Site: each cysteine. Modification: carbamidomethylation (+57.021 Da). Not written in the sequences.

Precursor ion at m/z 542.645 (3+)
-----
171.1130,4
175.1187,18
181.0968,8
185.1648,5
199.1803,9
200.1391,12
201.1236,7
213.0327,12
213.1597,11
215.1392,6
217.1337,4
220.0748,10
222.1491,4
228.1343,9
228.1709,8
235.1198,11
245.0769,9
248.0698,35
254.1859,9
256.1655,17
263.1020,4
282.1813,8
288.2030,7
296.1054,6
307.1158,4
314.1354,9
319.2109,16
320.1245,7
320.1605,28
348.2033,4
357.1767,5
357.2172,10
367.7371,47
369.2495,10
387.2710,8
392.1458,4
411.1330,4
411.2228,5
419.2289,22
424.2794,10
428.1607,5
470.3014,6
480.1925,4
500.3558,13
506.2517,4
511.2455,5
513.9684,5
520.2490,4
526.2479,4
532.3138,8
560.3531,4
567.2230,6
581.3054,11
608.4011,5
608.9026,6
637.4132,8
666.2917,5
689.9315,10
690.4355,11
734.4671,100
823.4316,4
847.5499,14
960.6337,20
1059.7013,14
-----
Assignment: SCYK[+27.9949]VLIPHLVIR
ID confidence: high, 90%
Elemental formula: C75H124N20O18S | Theoretical neutral mass: 1624.9123 Da | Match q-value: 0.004 | Source protein: Serine-protein kinase ATM (ATM, Q13315) | Location: 1250-1262 | Residues whose order the peaks leave open: S1-C2
Assigned peaks: 175.1187 (y1); 185.1648 (VL-CO internal); 213.1597 (VL internal); 220.0748 (a2); 228.1709 (K[+27.9949]V-CO internal); 235.1198 (PH internal); 248.0698 (b2); 256.1655 (K[+27.9949]V internal); 288.2030 (y2); 319.2109 (y5++); 320.1605 (YK[+27.9949] internal); 348.2033 (IPH internal); 367.7371 (y6++); 369.2495 (K[+27.9949]VL internal); 387.2710 (y3); 411.1330 (b3); 419.2289 (YK[+27.9949]V internal); 424.2794 (y7++); 480.1925 (CYK[+27.9949] internal); 500.3558 (y4); 532.3138 (YK[+27.9949]VL internal); 560.3531 (PHLVI internal); 567.2230 (b4); 608.4011 (y10++); 608.9026 (y10++ isotope); 637.4132 (y5); 666.2917 (b5); 689.9315 (y11++); 690.4355 (y11++ isotope); 734.4671 (y6); 847.5499 (y7); 960.6337 (y8); 1059.7013 (y9)

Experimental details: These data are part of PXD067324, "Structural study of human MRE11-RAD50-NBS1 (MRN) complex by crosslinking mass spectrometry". Sampled organism(s): Homo sapiens. Recorded for this sample: material: purified recombinant MRN complex with ATM and DNA; strain: Expi293F (expression host); treatment: BS3 crosslinking with 80 bp dsDNA, ATP and ATM; extract: in-gel trypsin digest. Proteins were cut into peptides with trypsin. Recorded on Orbitrap Exploris 480. Where isotope peaks gave a fragment's charge, it was converted to its singly charged m/z.